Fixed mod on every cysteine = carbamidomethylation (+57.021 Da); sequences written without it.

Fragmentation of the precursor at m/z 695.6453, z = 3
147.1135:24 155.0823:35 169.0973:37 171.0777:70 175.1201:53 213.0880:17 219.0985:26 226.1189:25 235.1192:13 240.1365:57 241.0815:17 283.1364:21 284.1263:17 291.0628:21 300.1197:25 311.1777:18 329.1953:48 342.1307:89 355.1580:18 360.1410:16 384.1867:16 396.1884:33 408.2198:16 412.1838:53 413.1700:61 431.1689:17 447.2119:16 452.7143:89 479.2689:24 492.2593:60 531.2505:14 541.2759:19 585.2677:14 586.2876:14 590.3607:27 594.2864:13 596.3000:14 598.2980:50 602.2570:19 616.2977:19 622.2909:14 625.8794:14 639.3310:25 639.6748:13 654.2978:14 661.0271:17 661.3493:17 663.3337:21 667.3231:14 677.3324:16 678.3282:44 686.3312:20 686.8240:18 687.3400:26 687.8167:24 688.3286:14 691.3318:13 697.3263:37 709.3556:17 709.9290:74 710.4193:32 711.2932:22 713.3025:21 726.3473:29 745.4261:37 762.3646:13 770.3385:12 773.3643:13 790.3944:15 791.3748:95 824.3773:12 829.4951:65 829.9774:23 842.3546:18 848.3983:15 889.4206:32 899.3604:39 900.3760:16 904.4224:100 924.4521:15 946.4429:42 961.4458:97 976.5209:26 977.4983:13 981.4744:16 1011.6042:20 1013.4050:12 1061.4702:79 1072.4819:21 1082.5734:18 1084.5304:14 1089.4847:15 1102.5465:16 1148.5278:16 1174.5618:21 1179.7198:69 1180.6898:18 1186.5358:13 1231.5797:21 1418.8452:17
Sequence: GP(+15.99)P(+15.99)GAP(+15.99)GEMGPQGP(+15.99)P(+15.99)GEP(+15.99)GFR
Reliability: more likely than not
Precursor neutral mass: 2083.914 Da
Fragment matches:
  175.1201 y1
  492.2593 y4
  678.3282 y6
  791.3748 y7
  396.1884 y7^2
  904.4224 y8
  452.7143 y8^2
  961.4458 y9
  1089.4847 y10
  622.2909 y12^2
  687.8167 y13^2
  171.0777 b2
  284.1263 b3
  412.1838 b5
  711.2932 b8
  899.3604 b10
  773.3643 y7-18
  1072.4819 y10-17
  585.2677 y11-17^2
  300.1197 int. P(+15.99)GE
  413.1700 int. P(+15.99)P(+15.99)GE

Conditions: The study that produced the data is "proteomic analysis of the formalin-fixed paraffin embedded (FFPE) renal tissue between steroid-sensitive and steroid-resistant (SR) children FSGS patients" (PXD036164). The sample is from Homo sapiens. Sample details: material: kidney biopsy, formalin-fixed paraffin-embedded; clinical group: focal segmental glomerulosclerosis (children). The sample was digested using trypsin. Precursors were fragmented using HCD; instrument: Q Exactive HF.